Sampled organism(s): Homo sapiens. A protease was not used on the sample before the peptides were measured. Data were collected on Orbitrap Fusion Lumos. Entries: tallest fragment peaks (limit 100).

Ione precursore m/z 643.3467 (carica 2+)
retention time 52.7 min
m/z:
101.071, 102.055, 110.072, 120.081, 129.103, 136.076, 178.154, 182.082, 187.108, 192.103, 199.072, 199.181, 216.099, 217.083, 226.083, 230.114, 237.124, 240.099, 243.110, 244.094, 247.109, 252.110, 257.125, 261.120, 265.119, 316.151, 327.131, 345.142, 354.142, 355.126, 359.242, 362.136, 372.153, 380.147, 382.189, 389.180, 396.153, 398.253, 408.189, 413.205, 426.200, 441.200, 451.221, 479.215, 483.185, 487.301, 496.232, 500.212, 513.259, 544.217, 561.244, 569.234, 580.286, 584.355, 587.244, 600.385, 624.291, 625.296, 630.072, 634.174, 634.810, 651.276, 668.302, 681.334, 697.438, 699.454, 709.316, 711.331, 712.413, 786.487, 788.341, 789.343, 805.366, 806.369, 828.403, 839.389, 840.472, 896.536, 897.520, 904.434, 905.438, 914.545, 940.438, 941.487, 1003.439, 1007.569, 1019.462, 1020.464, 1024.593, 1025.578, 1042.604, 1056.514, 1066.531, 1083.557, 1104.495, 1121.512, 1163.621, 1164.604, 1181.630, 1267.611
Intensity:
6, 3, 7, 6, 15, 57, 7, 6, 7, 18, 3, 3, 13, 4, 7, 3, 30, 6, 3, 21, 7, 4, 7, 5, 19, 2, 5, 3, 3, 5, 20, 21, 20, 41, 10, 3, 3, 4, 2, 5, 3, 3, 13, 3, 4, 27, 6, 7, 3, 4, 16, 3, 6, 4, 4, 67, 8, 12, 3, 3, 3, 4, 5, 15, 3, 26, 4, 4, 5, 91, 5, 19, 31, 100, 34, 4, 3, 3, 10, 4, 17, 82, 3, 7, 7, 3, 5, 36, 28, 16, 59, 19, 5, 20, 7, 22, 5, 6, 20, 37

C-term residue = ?
Alanine, i.e. A.

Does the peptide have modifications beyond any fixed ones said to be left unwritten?
None to report.

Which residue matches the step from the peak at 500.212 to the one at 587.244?
The gap equals 87.032 and corresponds to serine (S), which has a residue mass of 87.032.

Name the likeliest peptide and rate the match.
NEQQSVLQRIA (99%)

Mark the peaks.
359.242: y3, 487.301: y4, 600.385: y5, 699.454: y6, 786.487: y7, 914.545: y8, 1042.604: y9, 244.094: b2, 372.153: b3, 500.212: b4, 587.244: b5, 1083.557: b9, 896.536: y8-H2O, 897.520: y8-NH3, 1024.593: y9-H2O, 1025.578: y9-NH3, 226.083: b2-H2O, 354.142: b3-H2O, 355.126: b3-NH3, 483.185: b4-NH3, 569.234: b5-H2O, 668.302: b6-H2O, 1066.531: b9-NH3, 216.099: a2, 398.253: internal LQR, 101.071: immonium Q, 102.055: immonium E
Probable second peptide in the scan: YTDVPFHNQY (2+, m/z 642.29): 182.082: y1, 265.119: b2, 380.147: b3, 479.215: b4, 561.244: y4, 805.366: y6, 904.434: y7, 1019.462: y8